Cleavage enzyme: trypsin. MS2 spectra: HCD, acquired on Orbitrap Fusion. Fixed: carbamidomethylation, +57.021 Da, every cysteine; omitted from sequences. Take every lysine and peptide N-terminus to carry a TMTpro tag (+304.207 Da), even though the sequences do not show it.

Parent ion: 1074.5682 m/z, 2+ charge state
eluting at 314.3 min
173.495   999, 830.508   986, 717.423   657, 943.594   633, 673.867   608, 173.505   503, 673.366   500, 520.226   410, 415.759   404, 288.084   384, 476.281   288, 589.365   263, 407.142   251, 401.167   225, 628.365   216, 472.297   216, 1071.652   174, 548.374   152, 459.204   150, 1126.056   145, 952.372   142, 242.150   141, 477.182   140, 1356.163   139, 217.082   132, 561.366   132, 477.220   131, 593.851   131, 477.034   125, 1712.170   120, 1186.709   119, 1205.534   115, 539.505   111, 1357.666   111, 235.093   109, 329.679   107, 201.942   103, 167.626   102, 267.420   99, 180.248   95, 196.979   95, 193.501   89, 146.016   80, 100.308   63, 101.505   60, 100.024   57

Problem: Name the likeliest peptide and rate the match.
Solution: GNLQLLQNCLAVLN(deam)GDT (0.95)

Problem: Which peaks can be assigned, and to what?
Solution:
* 830.51 = b_5
* 717.42 = b_4
* 943.59 = b_6
* 520.23 = y_5
* 288.08 = int N(deam)GD
* 476.28 = b_2
* 589.37 = b_3
* 407.14 = y_4
* 401.17 = int LN(deam)GD
* 1071.65 = b_7
* 459.20 = int NCLA
* 217.08 = y_2-H2O
* 561.37 = a_3
* 235.09 = y_2